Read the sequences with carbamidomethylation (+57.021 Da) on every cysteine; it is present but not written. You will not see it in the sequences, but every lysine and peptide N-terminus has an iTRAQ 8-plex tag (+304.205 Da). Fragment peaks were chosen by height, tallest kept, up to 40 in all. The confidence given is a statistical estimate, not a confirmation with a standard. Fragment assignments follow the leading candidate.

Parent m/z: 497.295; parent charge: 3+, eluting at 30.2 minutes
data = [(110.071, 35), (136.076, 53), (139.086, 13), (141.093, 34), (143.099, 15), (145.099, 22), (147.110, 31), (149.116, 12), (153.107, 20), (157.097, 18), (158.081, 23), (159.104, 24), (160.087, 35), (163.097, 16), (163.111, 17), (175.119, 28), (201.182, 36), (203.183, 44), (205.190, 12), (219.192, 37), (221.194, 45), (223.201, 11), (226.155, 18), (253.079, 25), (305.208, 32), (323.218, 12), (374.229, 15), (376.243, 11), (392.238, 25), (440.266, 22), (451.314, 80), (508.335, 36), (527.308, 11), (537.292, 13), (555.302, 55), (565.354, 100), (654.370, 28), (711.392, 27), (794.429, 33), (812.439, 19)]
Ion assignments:
| m/z | ion |
|---|---|
| 451.31 | y(1) +K |
| 508.34 | y(2) +G |
| 565.35 | y(3) +G |
| 392.24 | b(1) +S |
| 555.30 | b(2) +Y |
| 654.37 | b(3) +V |
| 711.39 | b(4) +G |
| 812.44 | b(5) +T |
| 537.29 | b(2)-H2O |
| 794.43 | b(5)-H2O |
| 527.31 | a(2) |
| 157.10 | int. VG |
| 136.08 | Imm-Y |
| 305.21 | cleaved tag |
Candidates, best first: {"SYVGTIGGK": 0.99}
PTMs: only the fixed ones | Chemical formula: C53[13C]14H112N16[15N]2O19 | Calculated mass: 1488.8762 Da | Share of listed intensity explained: 46% | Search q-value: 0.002 | Precursor neutral mass: 1488.863 Da | Peptide ends: one end was not made by the enzyme | Stretches of unproven order: none

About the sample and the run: organism=Penaeus vannamei. Sample details: material: hepatopancreas; treatment: white spot syndrome virus infection; time: 12 h post infection. Proteolysis was carried out with trypsin. Instrument = Q Exactive HF.